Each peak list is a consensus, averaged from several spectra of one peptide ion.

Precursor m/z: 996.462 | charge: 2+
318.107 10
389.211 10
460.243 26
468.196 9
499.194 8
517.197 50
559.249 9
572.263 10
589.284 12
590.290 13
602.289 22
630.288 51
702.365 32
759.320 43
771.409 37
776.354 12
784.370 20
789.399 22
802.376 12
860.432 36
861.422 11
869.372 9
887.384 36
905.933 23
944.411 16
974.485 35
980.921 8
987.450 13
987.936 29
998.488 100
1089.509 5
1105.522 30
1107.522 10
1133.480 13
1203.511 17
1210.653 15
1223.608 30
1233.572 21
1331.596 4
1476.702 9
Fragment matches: 389.211 y3 +NQK, 460.243 y4 +A, 589.284 y5 +E, 702.365 y6 +L, 789.399 y7 +S, 860.432 y8 +A, 974.485 y9 +N, 1105.522 y10 +M, 1233.572 y11 +Q, 802.376 y14 2+ +QIE, 517.197 b5, 630.288 b6 +I, 759.320 b7 +E, 887.384 b8 +Q, 1203.511 b11 +MNA, 572.263 y5-NH3, 771.409 y7-H2O, 499.194 b5-H2O, 869.372 b8-H2O, 602.289 a6, 987.450 precursor-H2O 2+, 987.936 precursor-NH3 2+, 318.107 MAD internal, 861.422 y8 isotope
Peptide: AMADQIEQMNASLEANQK
Match confidence: secure
PTMs: none
Molecular formula: C80H134N24O31S2
Matched intensity: 66%
Backbone bonds with an ion: 12 of 17
Residues the ladder does not order: A1-D4, N16-K18

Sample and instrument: Sampled organism(s): Zea mays. Fragmented using CID.